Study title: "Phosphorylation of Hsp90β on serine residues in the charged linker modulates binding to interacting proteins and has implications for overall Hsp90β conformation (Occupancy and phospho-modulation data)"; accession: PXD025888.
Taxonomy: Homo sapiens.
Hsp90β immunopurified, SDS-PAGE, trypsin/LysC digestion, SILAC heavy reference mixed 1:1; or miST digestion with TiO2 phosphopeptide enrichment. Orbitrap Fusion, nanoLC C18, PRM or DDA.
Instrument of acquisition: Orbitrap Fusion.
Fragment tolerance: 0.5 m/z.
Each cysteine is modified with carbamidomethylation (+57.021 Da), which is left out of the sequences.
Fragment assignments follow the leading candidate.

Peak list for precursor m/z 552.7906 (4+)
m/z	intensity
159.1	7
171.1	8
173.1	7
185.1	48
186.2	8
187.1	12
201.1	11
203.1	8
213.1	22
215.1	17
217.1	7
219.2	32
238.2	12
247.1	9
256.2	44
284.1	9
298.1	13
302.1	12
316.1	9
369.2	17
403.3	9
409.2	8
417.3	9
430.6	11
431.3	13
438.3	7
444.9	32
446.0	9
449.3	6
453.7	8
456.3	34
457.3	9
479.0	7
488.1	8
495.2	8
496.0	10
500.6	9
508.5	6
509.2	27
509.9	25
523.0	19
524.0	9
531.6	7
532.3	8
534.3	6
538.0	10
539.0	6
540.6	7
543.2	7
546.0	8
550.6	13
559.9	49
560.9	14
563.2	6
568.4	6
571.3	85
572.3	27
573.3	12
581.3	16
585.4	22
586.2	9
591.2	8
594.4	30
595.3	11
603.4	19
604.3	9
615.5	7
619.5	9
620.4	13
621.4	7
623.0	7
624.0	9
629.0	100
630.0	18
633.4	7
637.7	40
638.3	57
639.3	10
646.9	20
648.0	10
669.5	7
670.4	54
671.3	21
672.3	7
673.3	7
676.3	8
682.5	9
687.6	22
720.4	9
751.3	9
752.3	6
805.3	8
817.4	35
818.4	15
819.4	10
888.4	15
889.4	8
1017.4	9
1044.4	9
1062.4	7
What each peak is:
mz,ion
185.1,a2
213.1,b2
238.2,y2-H2O
256.2,y2
369.2,y3
409.2,y7 2+
438.3,y4-H2O
444.9,b8 2+
456.3,y4
457.3,y4 M+1
509.2,b9 2+
534.3,b5-NH3
546.0,y10 2+
559.9,b10 2+
571.3,y5
572.3,y5 M+1
594.4,b11-H2O 2+
603.4,b11 2+
620.4,b6-H2O
621.4,b6-H2O M+1
638.3,b6
639.3,b6 M+1
646.9,b12 2+
670.4,y6
671.3,y6 M+1
817.4,y7
818.4,y7 M+1
888.4,b8
889.4,b8 M+1
1017.4,b9
Peptide matches:
#1 LVSNHSLHETSSVFVDSLTK(+8.01) (99%)
Modified residues: a heavy SILAC label on K20
Elemental formula: C90[13C]6H154N24[15N]2O33
Calculated mass: 2207.1314 Da
Precursor error: +0.9 ppm
Matched intensity: 47%
Backbone bonds with an ion: 13 of 19
Protein match: Filamin-A (FLNA, P21333)
Location: 2521-2540
Species: Homo sapiens
Neutral mass: 2207.133 Da
Order taken from the database: L1-V2, S3-S6, L7-H8, T19-K20